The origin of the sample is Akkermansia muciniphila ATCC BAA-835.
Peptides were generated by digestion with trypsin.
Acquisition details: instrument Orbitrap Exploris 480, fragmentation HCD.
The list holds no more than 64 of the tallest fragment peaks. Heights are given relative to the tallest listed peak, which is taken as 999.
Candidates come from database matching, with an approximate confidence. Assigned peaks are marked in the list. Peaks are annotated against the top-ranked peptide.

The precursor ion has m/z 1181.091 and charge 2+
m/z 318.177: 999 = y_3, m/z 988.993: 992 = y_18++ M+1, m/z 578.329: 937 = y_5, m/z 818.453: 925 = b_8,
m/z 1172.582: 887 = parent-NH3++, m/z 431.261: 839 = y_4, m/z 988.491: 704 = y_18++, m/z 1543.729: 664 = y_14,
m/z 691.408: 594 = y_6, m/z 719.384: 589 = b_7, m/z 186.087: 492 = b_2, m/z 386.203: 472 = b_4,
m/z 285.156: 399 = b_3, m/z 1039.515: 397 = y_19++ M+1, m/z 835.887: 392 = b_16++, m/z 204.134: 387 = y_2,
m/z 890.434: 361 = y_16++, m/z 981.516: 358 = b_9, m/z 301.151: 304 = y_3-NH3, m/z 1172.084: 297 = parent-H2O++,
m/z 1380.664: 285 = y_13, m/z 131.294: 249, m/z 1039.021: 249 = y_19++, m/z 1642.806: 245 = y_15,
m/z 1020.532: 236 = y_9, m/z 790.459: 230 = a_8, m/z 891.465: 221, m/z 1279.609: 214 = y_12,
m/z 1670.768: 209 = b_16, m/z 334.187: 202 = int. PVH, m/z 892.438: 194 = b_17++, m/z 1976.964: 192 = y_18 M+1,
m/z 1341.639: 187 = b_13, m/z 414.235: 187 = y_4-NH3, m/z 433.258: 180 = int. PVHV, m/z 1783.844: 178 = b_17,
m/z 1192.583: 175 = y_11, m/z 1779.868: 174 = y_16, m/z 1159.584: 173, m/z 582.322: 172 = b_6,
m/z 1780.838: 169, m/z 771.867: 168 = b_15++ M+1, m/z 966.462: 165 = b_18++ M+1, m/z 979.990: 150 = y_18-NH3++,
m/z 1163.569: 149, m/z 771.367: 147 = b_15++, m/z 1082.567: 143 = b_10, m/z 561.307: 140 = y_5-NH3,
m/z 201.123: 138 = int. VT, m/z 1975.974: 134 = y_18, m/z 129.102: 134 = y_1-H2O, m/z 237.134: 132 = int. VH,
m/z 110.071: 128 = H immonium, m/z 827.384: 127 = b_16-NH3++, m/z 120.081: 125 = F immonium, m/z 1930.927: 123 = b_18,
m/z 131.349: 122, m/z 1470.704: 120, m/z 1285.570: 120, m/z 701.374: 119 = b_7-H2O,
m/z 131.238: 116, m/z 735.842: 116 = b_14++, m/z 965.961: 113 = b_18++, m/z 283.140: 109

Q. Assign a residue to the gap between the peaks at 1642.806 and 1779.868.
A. With a residue mass of 137.059, histidine (H) matches the gap of 137.062.

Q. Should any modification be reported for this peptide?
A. Nope.

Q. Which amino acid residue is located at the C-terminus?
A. The residue is lysine (K).

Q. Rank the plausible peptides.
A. GQVTPVHVYTSGDEAELFLNGK
Assignment confidence: high

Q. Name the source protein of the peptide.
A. Glycoside hydrolase family 2 sugar binding (Amuc_0290, B2UMS6), residues 798 to 819.

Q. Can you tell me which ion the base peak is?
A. The signal at m/z 318.177 corresponds to y_3, namely the last 3 residues (NGK), charge 1+.

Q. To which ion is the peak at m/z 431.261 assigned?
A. Ion: y_4. m/z: 431.261. Corresponds to the last 4 residues (LNGK), charge 1+.

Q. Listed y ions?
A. y2, y3, y4, y5, y6, y9, y11, y12, y13, y14, y15, y16, y18 and y19.